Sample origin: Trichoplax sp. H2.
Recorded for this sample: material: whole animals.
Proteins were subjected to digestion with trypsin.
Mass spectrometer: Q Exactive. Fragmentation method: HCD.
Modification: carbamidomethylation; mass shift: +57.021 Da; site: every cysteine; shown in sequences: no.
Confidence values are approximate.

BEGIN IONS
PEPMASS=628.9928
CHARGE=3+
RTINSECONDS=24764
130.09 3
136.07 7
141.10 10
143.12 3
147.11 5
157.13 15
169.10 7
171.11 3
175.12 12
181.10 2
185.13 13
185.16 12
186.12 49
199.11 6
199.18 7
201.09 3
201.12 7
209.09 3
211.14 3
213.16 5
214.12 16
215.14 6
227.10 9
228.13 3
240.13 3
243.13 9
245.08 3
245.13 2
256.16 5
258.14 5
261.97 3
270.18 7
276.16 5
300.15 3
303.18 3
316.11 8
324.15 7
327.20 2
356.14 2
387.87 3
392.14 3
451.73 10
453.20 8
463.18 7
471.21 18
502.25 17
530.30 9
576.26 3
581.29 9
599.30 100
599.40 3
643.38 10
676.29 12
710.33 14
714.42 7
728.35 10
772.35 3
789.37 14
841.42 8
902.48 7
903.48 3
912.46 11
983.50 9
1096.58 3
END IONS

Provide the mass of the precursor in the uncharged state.
First m/z − 1.00728, then × 3: 1883.957 Da.

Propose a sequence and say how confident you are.
NVFDEAILAALEPPEEK [confident, 99%]

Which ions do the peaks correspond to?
{"130.09": "y1-NH3", "147.11": "y1", "157.13": "internal-AI-CO", "185.13": "internal-AI", "186.12": "a2", "199.11": "internal-EP-CO", "201.09": "internal-EA", "209.09": "internal-EP-H2O", "214.12": "b2", "215.14": "internal-LE-CO", "227.10": "internal-EP", "243.13": "internal-LE", "245.08": "internal-DE", "256.16": "internal-LAA", "258.14": "y2-H2O", "276.16": "y2", "300.15": "y5(2+)", "316.11": "internal-DEA", "324.15": "internal-EPP", "356.14": "internal-PEE", "392.14": "internal-FDE", "453.20": "internal-EPPE", "463.18": "internal-FDEA", "502.25": "y4", "581.29": "y5-H2O", "599.30": "y5", "676.29": "b6", "710.33": "y6-H2O", "728.35": "y6", "772.35": "b7-NH3", "789.37": "b7", "841.42": "y7", "912.46": "y8", "983.50": "y9", "1096.58": "y10"}

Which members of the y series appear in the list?
y1, y2, y4, y5, y6, y7, y8, y9 and y10.

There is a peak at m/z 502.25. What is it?
The m/z 502.25 peak is y4, meaning the last 4 residues (PEEK), charge 1+.

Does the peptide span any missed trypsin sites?
Count: 0.

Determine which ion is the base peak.
For m/z 599.30, the assignment is y5: the last 5 residues (PPEEK), charge 1+.